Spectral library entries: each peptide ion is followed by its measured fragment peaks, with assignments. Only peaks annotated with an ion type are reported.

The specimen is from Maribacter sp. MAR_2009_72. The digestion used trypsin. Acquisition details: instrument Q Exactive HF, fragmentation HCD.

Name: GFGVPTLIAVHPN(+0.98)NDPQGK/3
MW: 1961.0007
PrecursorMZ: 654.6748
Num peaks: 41
171.113 7 int(AV)
177.102 53 a2
181.097 14 int(PT-H2O)
186.124 3 y2-H2O
199.108 13 int(PT)
204.135 14 y2
205.097 51 b2
226.119 9 int(PQ)
262.119 100 b3
283.140 3 int(PQG)
294.181 19 int(PTL-H2O)
298.212 3 int(LIA)
308.172 4 int(AVH)
312.191 26 int(PTL)
333.192 51 a4
361.188 11 b4
397.280 11 int(LIAV)
411.234 6 y4-H2O
412.223 3 y4-NH3
425.276 10 int(PTLI)
429.245 86 y4
442.158 5 int(PN(+0.98)ND)
496.313 18 int(PTLIA)
504.231 3 y9++
589.282 3 y11++
595.380 16 int(PTLIAV)
645.826 7 y12++
658.315 9 y6
702.366 6 y13++
702.868 7 y13++ M+1
752.891 8 y14++
773.344 6 y7
792.409 3 y15-H2O++
801.416 39 y15++
853.374 4 y8-NH3
870.394 62 y8
989.443 9 y9-H2O
1007.452 30 y9
1106.521 14 y10
1177.558 21 y11
1290.649 8 y12
Confidence: 90%
Other candidates: GFGVPTLIAVHPNN(+0.98)DPQGK (confidence 10%)

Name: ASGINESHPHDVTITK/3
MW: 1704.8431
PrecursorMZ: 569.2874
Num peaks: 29
129.102 34 y1-H2O
130.086 21 y1-NH3
131.081 51 a2
141.065 12 b2-H2O
147.113 26 y1
159.076 36 b2
198.087 42 b3-H2O
216.098 13 b3
230.150 13 y2-H2O
248.160 53 y2
361.245 9 y3
455.753 19 y8++
462.291 14 y4
468.182 13 int(NESH)
561.358 18 y5
623.310 13 y11-H2O++
632.319 10 y11++
663.342 9 int(PHDVTI)
676.388 15 y6
680.829 20 y12-NH3++
689.340 100 y12++
745.881 16 y13++
765.382 10 y14-H2O++
774.393 56 y14++
813.438 13 y7
817.912 22 y15++
892.481 7 y8-H2O
910.496 88 y8
1047.550 8 y9
Confidence: 99%